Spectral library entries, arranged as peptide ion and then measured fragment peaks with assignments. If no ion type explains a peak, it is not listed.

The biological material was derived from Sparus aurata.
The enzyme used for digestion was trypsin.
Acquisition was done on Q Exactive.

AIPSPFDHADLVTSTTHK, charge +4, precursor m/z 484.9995
(157.133; 100) = a2, (185.128; 15) = b2, (266.161; 19) = y2-18, (284.171; 26) = y2, (324.128; 6) = int DHA,
(360.153; 15) = int PFD, (385.219; 13) = y3, (544.238; 7) = int PSPFD, (568.250; 9) = int PFDHA, (573.297; 16) = y5,
(656.334; 5) = y6-18, (674.344; 33) = y6, (683.276; 36) = int PFDHAD, (773.412; 9) = y7, (828.409; 5) = y15^2+,
(1001.528; 7) = y9, (1072.557; 10) = y10
P(correct): 99%

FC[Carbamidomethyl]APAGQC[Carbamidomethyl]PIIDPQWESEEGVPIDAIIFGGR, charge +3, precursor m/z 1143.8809
(240.134; 1) = int APA, (288.134; 3) = int WE-28, (289.162; 4) = y3, (308.106; 2) = b2, (316.129; 2) = int WE,
(324.228; 1) = int PII, (326.170; 3) = int IDP, (341.145; 3) = int DPQ, (354.177; 5) = int PAGQ, (371.174; 2) = int C[Carbamidomethyl]PI,
(379.143; 2) = b3, (397.207; 4) = int PIDA, (412.199; 4) = int PQW, (436.230; 7) = y4, (439.255; 3) = int PIID,
(476.197; 1) = b4, (484.260; 2) = int C[Carbamidomethyl]PII, (499.229; 1) = int QC[Carbamidomethyl]PI, (510.292; 3) = int PIDAI, (514.210; 4) = int PAGQC[Carbamidomethyl],
(527.223; 2) = int DPQW, (529.803; 2) = y10^2+, (541.241; 5) = int PQWE, (549.313; 10) = y5, (623.377; 2) = int PIDAII,
(628.273; 2) = int PQWES, (662.398; 3) = y6, (715.288; 1) = b7-17, (732.312; 4) = b7, (733.434; 14) = y7,
(848.462; 9) = y8, (864.346; 1) = a8, (875.318; 2) = b8-17, (892.343; 10) = b8, (961.545; 3) = y9,
(1058.598; 100) = y10, (1102.480; 3) = b10, (1157.663; 5) = y11, (1187.572; 1) = a11, (1214.688; 16) = y12,
(1215.562; 9) = b11, (1330.592; 5) = b12, (1343.732; 6) = y13, (1472.774; 2) = y14, (1555.699; 2) = b14,
(1556.702; 3) = b14 isotope, (1559.801; 8) = y15, (1688.846; 3) = y16, (1874.927; 1) = y17, (2100.022; 1) = y19
P(correct): 99%